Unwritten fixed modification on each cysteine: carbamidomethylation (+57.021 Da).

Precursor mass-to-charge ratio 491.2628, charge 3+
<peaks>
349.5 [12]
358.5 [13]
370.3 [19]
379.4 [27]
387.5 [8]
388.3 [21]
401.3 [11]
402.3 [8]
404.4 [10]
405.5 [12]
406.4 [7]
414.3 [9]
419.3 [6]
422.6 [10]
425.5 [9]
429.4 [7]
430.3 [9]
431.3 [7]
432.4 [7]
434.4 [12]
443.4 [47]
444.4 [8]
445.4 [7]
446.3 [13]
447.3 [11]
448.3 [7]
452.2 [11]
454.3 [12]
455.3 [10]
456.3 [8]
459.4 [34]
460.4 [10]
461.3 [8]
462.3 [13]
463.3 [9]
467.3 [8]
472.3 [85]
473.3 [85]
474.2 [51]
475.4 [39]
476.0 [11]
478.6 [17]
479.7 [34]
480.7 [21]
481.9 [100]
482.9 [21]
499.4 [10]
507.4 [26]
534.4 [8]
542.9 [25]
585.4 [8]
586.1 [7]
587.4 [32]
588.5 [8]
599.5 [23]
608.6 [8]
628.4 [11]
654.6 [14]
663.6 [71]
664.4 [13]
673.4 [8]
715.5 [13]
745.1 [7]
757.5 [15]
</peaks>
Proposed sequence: EEQKAQEIQQLK
Estimated probability: 95%
Next best: -
PTMs: none | Calculated mass: 1470.7678 Da | Precursor mass error: -0.8 ppm | Matched intensity: 12% | Bonds covered: 3 of 11 | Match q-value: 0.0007 | From protein: Isoform 3 of Neuronal acetylcholine receptor subunit alpha-3 (CHRNA3, P32297-3) | Neutral mass: 1470.767 Da | Order not fixed by the main ion series: E1-K4, A5-Q9, Q10-L11
Fragment annotation:
b11++	663.6
y8++	479.7
b9++	542.9
y3	388.3

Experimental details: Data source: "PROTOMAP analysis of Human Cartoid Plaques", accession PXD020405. Organism of origin: Homo sapiens. Digestion: trypsin. The peptide ions were fragmented by CID. MS2 resolution: low (0.5 m/z tolerance).